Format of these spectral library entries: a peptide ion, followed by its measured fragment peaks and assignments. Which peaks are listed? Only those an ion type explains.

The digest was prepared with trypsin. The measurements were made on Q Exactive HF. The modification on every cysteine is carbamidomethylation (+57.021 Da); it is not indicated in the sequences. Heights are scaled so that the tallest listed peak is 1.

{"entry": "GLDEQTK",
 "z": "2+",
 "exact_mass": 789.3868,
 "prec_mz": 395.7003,
 "mz_array": [129.1024, 143.1180, 86.0971, 84.0814, 130.0863, 620.2863, 248.1610, 171.1127, 147.1126, 101.0714, 505.2608, 487.2478, 376.2164, 373.1365],
 "intensity_array": [1.00, 0.55, 0.35, 0.12, 0.06, 0.05, 0.05, 0.04, 0.04, 0.04, 0.02, 0.01, 0.01, 0.01],
 "ann": ["y1-H2O", "a2", "immonium L/I", "immonium K-NH3", "y1-NH3", "y5", "y2", "b2", "y1", "immonium Q", "y4", "y4-H2O", "y3", "internal DEQ"]}
Probability correct: 99%

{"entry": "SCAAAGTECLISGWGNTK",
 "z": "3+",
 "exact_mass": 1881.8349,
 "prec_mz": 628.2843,
 "mz_array": [749.3548, 133.0428, 419.2223, 159.0914, 662.3234, 862.4420, 248.0690, 319.1075, 605.2983, 248.1599, 461.1802, 601.2338, 730.2775, 147.1123, 390.1426, 732.3318, 402.1986, 244.1068, 362.2013, 303.1111, 130.0856, 890.3094, 908.3139, 975.5125, 500.1885, 220.0743, 145.0597, 290.0783, 143.0811],
 "intensity_array": [1.00, 0.54, 0.51, 0.50, 0.49, 0.44, 0.36, 0.27, 0.23, 0.19, 0.18, 0.18, 0.17, 0.15, 0.14, 0.14, 0.09, 0.08, 0.08, 0.08, 0.08, 0.08, 0.07, 0.07, 0.06, 0.06, 0.05, 0.05, 0.05],
 "ann": ["y7", "immonium C(cam)", "y4", "immonium W", "y6", "y8", "b2", "b3", "y5", "y2", "b5", "b7-H2O", "b8-H2O", "y1", "b4", "y7-NH3", "y4-NH3", "internal GW", "y3", "internal CAA", "y1-NH3", "b9-H2O", "b9", "y9", "b6-H2O", "a2", "internal SG", "internal EC", "internal AA"]}
Probability correct: 99%

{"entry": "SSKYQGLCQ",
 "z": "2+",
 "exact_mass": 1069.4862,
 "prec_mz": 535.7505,
 "mz_array": [147.0760, 130.0499, 133.0427, 307.1057, 84.0812, 86.0967, 84.0449, 289.0954, 136.0754, 290.0783, 129.0658, 101.0710, 331.1423, 349.1512, 466.2318, 175.0701, 651.3009, 448.2133, 285.1535],
 "intensity_array": [1.00, 0.66, 0.59, 0.48, 0.42, 0.40, 0.38, 0.28, 0.15, 0.14, 0.08, 0.08, 0.07, 0.06, 0.05, 0.05, 0.05, 0.04, 0.04],
 "ann": ["y1", "y1-NH3", "immonium C(cam)", "y2", "immonium K-NH3", "immonium L/I", "immonium Q-NH3", "y2-H2O", "immonium Y", "y2-NH3", "y1-H2O", "immonium Q", "internal GLC", "internal YQG", "b4", "b2", "b6", "b4-H2O", "b3-H2O"]}
Probability correct: 99%